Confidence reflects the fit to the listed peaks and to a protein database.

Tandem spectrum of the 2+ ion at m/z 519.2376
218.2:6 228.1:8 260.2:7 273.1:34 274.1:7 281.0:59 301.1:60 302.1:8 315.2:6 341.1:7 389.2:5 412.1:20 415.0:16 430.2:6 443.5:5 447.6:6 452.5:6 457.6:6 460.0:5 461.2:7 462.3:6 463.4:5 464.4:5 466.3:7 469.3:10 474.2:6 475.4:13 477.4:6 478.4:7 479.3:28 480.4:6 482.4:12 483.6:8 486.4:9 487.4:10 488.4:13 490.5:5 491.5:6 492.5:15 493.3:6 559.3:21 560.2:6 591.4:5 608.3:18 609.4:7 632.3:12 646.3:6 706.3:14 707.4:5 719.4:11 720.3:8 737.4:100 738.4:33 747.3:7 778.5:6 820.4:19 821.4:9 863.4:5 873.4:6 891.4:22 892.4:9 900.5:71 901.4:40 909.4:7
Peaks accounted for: 218.2 is y2, 273.1 is a2, 301.1 is b2, 315.2 is y3-NH3, 412.1 is b3-H2O, 430.2 is b3, 479.3 is y4, 480.4 is y4 13C, 559.3 is b4, 560.2 is b4 13C, 591.4 is y5-NH3, 608.3 is y5, 609.4 is y5 13C, 706.3 is b5, 707.4 is b5 13C, 719.4 is y6-H2O, 737.4 is y6, 738.4 is y6 13C, 820.4 is b6, 821.4 is b6 13C, 863.4 is a7, 873.4 is b7-H2O, 891.4 is b7, 892.4 is b7 13C, 900.5 is y7, 901.4 is y7 13C
Best match: HYEEFNAK 99%
Modified residues: none
Precursor mass error: -0.7 ppm
Precursor neutral mass: 1036.461 Da

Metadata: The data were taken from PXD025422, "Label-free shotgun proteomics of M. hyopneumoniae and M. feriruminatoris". The study's record names Mesomycoplasma hyopneumoniae 232 and Mycoplasma feriruminatoris. Experimental condition: strain: 232; material: cells; medium: Hayflick medium without glucose with 0.5% sodium pyruvate; time: 48 h growth. Protease: trypsin. Recorded with CID fragmentation (instrument: LTQ Orbitrap Velos). The fragment scans are low resolution (about ±0.5 m/z).